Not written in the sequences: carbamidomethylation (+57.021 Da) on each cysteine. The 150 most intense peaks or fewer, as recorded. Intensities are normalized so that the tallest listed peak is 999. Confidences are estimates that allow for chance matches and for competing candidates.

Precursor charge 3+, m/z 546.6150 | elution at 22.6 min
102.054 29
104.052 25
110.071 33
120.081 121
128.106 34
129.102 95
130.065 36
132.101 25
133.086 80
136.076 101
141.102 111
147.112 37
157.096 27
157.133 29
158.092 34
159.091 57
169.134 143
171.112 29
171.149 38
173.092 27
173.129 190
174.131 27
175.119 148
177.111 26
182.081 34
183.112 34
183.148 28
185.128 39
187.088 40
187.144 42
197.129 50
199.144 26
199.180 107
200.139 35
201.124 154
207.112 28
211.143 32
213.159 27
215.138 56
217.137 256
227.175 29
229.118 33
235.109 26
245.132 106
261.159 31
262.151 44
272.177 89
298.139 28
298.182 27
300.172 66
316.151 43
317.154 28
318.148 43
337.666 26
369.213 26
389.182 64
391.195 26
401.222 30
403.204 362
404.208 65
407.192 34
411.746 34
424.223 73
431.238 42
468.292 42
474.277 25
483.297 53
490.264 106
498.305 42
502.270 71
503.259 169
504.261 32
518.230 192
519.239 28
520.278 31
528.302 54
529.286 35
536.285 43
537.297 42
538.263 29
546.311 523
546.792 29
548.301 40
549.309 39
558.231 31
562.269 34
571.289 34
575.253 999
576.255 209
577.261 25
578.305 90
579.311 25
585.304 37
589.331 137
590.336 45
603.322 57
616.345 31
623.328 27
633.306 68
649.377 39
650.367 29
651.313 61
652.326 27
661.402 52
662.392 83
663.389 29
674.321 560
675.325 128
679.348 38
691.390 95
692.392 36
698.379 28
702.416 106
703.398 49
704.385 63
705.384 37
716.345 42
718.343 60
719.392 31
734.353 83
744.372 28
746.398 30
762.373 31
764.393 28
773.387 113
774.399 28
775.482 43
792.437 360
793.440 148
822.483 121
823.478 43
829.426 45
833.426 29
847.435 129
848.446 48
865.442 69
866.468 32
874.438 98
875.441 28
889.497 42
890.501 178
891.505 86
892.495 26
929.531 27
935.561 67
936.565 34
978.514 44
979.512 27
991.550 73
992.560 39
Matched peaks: 175.119 (y1), 403.204 (y4), 518.230 (y5), 575.253 (y6), 674.321 (y7), 337.666 (y7^2+), 773.387 (y8), 874.438 (y9), 245.132 (b2), 651.313 (b6), 764.393 (b7), 865.442 (b8), 158.092 (y1-NH3), 558.231 (y6-NH3), 562.269 (b5-H2O), 633.306 (b6-H2O), 746.398 (b7-H2O), 847.435 (b8-H2O), 217.137 (a2), 407.192 (int SFTA), 104.052 (M immonium), 120.081 (F immonium), 404.208 (y4 isotope), 576.255 (y6 isotope), 577.261 (y6 2nd isotope), 675.325 (y7 isotope), 848.446 (b8-H2O isotope), 875.441 (y9 isotope)
Match: IMSFTALTVVGDGNGR [99%]
Modifications: none
Chemical formula: C70H116N20O23S
Theoretical neutral mass: 1636.8243 Da
Error: -0.7 ppm
Bonds covered: 9 of 15

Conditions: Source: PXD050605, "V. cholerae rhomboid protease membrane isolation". The biological source of the sample is Vibrio cholerae O1 biovar El Tor str. N16961. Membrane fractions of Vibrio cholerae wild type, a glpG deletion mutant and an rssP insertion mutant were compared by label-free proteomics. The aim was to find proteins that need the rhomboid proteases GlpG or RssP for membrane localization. Sample conditions: strain: N16961; material: membrane fraction; fraction: gel band 10. The sample was digested using trypsin. The spectra were recorded on Orbitrap Fusion Lumos.